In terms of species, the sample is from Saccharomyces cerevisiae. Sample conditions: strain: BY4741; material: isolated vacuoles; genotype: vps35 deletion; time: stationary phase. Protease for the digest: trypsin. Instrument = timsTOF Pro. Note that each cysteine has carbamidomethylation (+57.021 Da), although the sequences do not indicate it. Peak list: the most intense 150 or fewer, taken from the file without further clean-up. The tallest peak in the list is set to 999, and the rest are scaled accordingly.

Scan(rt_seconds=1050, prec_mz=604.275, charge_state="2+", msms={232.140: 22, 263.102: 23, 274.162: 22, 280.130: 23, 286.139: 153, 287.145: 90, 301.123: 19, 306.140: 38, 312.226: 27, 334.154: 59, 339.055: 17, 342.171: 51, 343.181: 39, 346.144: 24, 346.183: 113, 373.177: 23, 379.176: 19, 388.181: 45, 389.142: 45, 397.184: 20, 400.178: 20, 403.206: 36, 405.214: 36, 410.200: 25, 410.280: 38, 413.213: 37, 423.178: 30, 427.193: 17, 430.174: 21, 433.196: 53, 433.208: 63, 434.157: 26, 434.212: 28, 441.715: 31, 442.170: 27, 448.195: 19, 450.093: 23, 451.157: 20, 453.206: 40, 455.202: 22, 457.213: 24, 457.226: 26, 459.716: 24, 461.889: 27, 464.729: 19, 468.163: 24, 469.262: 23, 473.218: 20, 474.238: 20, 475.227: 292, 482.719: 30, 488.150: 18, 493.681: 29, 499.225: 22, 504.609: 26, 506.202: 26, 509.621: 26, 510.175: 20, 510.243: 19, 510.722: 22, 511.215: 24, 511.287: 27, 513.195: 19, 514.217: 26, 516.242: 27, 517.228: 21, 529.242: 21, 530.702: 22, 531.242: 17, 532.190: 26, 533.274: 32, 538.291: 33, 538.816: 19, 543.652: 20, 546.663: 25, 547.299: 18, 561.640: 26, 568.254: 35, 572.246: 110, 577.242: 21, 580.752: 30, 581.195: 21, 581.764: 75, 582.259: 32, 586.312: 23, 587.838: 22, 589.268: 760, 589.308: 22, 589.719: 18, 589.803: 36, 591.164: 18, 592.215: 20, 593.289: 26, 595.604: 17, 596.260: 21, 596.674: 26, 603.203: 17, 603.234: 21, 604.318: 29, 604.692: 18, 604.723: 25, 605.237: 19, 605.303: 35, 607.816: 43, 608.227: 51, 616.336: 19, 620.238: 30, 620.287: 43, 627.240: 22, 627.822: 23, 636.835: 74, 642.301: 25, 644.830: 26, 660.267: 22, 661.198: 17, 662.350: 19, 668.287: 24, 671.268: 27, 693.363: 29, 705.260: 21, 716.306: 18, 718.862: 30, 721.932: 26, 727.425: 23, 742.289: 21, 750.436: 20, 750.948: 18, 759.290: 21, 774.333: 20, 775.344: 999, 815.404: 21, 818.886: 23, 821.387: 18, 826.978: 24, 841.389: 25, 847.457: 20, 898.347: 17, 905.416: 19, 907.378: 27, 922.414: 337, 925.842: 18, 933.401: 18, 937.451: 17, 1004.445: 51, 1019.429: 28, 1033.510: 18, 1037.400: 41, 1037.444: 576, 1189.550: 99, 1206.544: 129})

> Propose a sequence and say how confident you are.
- GIDFWNENGR (near certain, 99%)

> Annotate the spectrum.
y2 232.140
y3 346.183
y4 475.227
y5 589.268
y6 775.344
y6 2+ 388.181
y7 922.414
y8 1037.444
b3 286.139
b4 433.208
y4-H2O 457.213
y5-NH3 572.246
y6-H2O 2+ 379.176
y8-H2O 1019.429
b6-NH3 716.306
a4 405.214
internal DF 263.102
internal FW 334.154
internal WNE 430.174
internal FWN 448.195
internal FWNE 577.242
b4 isotope 434.212

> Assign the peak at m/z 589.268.
The m/z 589.268 peak is y5, meaning the last 5 residues (NENGR), charge 1+.

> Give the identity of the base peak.
The ion observed at m/z 775.344 is y6. It represents the last 6 residues (WNENGR), charge 1+.